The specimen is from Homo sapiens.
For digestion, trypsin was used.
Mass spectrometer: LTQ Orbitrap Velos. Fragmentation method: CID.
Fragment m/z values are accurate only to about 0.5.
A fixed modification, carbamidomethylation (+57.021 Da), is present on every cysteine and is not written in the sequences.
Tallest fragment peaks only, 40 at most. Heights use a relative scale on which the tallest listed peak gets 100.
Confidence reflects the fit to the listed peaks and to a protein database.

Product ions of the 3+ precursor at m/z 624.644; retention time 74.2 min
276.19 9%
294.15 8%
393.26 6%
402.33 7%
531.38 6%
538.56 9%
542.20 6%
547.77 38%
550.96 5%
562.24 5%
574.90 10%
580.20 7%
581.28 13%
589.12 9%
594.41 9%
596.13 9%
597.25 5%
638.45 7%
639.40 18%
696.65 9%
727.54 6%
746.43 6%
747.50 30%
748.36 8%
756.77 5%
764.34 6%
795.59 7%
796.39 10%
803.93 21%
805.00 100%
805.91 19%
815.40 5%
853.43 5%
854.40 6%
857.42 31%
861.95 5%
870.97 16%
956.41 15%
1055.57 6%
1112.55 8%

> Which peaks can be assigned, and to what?
m/z 402.33: y6++
m/z 531.38: y8++ +EE
m/z 596.13: y9++ +E
m/z 639.40: y10++ +S
m/z 696.65: y11++ +D
m/z 747.50: y12++ +T
m/z 805.00: y13++ +D
m/z 870.97: y14++ +K(+4)
m/z 581.28: y14+++
m/z 861.95: y14-H2O++

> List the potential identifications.
MK(+4)DTDSEEEIR(+6)EAFR(+6)
Match confidence: 0.99